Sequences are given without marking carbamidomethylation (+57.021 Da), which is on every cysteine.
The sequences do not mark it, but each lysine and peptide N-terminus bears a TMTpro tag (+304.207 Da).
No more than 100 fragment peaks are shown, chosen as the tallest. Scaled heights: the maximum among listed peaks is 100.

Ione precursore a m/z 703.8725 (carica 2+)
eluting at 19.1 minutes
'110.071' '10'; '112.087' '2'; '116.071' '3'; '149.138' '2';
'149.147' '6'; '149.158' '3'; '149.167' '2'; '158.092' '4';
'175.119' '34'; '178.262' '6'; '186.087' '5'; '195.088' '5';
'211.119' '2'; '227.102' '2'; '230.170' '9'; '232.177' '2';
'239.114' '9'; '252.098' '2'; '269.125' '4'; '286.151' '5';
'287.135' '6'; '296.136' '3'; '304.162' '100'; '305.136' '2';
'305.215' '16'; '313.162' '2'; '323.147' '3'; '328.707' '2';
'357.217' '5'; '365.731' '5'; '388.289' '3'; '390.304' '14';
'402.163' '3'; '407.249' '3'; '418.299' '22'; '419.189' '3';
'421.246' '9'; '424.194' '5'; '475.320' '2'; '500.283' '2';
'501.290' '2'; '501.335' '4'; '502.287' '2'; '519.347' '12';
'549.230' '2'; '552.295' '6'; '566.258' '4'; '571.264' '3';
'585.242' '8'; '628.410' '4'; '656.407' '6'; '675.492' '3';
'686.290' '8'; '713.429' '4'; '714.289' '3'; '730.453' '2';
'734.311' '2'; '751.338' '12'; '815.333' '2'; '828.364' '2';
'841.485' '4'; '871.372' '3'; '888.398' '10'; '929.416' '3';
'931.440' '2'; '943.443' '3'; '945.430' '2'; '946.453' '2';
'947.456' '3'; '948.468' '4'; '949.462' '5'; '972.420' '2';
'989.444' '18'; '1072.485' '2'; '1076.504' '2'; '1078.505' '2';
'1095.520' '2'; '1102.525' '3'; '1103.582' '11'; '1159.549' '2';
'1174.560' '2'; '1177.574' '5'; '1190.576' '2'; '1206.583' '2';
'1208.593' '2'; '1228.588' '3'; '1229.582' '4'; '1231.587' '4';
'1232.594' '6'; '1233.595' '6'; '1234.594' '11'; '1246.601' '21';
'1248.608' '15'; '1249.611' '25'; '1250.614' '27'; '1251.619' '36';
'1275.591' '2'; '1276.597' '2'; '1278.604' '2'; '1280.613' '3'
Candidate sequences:
  ITHGQFDER - firm, 99%
Modified residues: only the fixed ones
Calculated mass: 1405.7275 Da
Precursor mass error: +2.1 ppm
Explained intensity: 54%
Backbone bonds with an ion: 8 of 8
Protein: Creatine kinase S-type, mitochondrial (Ckmt2, Q6P8J7)
Species: Mus musculus
Neutral mass: 1405.730 Da
Peak assignments: 110.071 is immonium H | 112.087 is immonium R-NH3 | 158.092 is y1-NH3 | 175.119 is y1 | 186.087 is int(GQ) | 195.088 is int(HG) | 211.119 is int(TH-CO) | 239.114 is int(TH) | 286.151 is y2-H2O | 287.135 is y2-NH3 | 296.136 is int(THG) | 304.162 is y2 | 305.215 is tag ion | 323.147 is int(HGQ) | 357.217 is b4++ | 390.304 is a1 | 402.163 is y3-NH3 | 418.299 is b1 | 419.189 is y3 | 421.246 is b5++ | 424.194 is int(THGQ) | 501.335 is b2-H2O | 519.347 is b2 | 549.230 is y4-NH3 | 552.295 is b7++ | 566.258 is y4 | 628.410 is a3 | 656.407 is b3 | 713.429 is b4 | 734.311 is y6-NH3 | 751.338 is y6 | 841.485 is b5 | 871.372 is y7-NH3 | 888.398 is y7 | 972.420 is y8-NH3 | 989.444 is y8 | 1103.582 is b7

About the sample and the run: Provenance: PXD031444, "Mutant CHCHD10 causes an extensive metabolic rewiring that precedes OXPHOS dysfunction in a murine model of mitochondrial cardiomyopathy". Organism: Mus musculus. Sample conditions: material: heart. The proteins underwent trypsin digestion. Instrument: Orbitrap Fusion Lumos; fragmentation: HCD.